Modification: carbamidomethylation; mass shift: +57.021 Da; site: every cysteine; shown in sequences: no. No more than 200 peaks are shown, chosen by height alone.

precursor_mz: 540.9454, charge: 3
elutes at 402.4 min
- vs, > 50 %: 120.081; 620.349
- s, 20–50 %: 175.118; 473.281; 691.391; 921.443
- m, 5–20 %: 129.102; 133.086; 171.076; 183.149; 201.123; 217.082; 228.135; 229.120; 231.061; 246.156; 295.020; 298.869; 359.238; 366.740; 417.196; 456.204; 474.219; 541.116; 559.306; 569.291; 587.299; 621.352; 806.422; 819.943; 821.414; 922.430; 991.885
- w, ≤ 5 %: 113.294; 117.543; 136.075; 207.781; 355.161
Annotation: y1 +R (175.12) | y2 +A (246.16) | y3 +L (359.24) | y4 +N (473.28) | y5 +F (620.35) | y6 +A (691.39) | y7 +D (806.42) | y8 +D (921.44) | b2 +TD (217.08) | b4 +IS (417.20) | b5 +G (474.22) | b6 +L (587.30) | b5-H2O (456.20) | b6-H2O (569.29) | a6 (559.31) | int. IS (201.12) | int. NL (228.14) | int. DI (229.12) | int. DD (231.06) | imm(F) (120.08) | y5+i (621.35)
Leading candidate: TDISGLIDDAFNLAR
P(correct): 99%
Modified residues: none
Elemental formula: C70H113N19O25
Precursor mass error: -0.7 ppm
Intensity explained: 80%
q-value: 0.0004
Source protein: Aminopeptidase (TRIADDRAFT_35766, B3RU54)
Protein positions: 613-627
Neutral mass: 1619.814 Da
Residues the ladder does not order: T1-D2, I3-S4

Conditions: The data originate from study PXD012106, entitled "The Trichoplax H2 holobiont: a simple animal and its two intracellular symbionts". The sample is from Trichoplax sp. H2. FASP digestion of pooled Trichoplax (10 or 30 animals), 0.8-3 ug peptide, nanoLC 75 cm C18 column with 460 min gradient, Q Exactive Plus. Recorded for this sample: material: whole animals. Peptides were generated by digestion with trypsin. The fragments were produced by HCD.